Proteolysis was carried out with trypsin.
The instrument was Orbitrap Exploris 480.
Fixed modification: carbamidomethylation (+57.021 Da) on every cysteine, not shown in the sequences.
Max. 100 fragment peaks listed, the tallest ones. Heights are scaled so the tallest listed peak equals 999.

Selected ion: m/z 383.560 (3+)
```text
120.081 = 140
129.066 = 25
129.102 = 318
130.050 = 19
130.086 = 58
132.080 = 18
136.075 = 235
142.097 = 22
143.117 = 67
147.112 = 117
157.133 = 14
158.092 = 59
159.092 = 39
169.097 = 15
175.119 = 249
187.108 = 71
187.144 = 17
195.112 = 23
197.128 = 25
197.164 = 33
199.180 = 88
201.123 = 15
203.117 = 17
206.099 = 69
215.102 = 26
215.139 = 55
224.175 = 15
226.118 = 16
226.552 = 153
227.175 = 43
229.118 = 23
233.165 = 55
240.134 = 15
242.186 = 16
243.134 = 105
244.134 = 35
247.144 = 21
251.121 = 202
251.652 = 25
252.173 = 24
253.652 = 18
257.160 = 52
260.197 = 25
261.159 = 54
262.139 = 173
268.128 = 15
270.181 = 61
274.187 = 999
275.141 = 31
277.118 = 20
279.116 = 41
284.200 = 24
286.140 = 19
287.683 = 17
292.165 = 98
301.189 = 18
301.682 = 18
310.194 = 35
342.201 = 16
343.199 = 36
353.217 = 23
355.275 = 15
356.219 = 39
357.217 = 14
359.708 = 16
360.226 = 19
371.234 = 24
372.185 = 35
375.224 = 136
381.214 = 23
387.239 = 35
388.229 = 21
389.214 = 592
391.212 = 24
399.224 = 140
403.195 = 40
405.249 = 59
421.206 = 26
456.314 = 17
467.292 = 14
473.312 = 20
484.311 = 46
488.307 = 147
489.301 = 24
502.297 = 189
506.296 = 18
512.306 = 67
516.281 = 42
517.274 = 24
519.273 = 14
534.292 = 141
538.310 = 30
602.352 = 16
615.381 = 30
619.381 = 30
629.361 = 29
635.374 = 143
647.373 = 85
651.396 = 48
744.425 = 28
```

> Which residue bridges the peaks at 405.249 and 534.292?
Subtraction gives 129.043, which matches the residue mass of glutamate (E) (129.043).

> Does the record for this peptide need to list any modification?
No modifications to list.

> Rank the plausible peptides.
1. YKIEIIDVR (prob. 99%)

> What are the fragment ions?
175.119 = y1, 274.187 = y2, 389.214 = y3, 195.112 = y3²⁺, 502.297 = y4, 251.652 = y4²⁺, 615.381 = y5, 744.425 = y6, 292.165 = b2, 405.249 = b3, 534.292 = b4, 647.373 = b5, 158.092 = y1-NH3, 257.160 = y2-NH3, 372.185 = y3-NH3, 275.141 = b2-NH3, 387.239 = b3-H2O, 516.281 = b4-H2O, 629.361 = b5-H2O, 506.296 = a4, 619.381 = a5, 187.108 = internal DV-CO, 199.180 = internal II-CO, 201.123 = internal ID-CO, 215.102 = internal DV, 215.139 = internal IE-CO, 227.175 = internal II, 229.118 = internal ID, 242.186 = internal KI, 243.134 = internal IE, 342.201 = internal IID, 356.219 = internal IEI, 484.311 = internal KIEI, 136.075 = immonium Y

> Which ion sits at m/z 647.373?
Peak m/z 647.373 -> b5: the first 5 residues (YKIEI), charge 1+.

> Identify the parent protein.
Positive regulator of sigma E activity (Ferpe_0056, H9U9M5), residues 129 to 137.

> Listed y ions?
y1, y2, y3, y4, y5 and y6.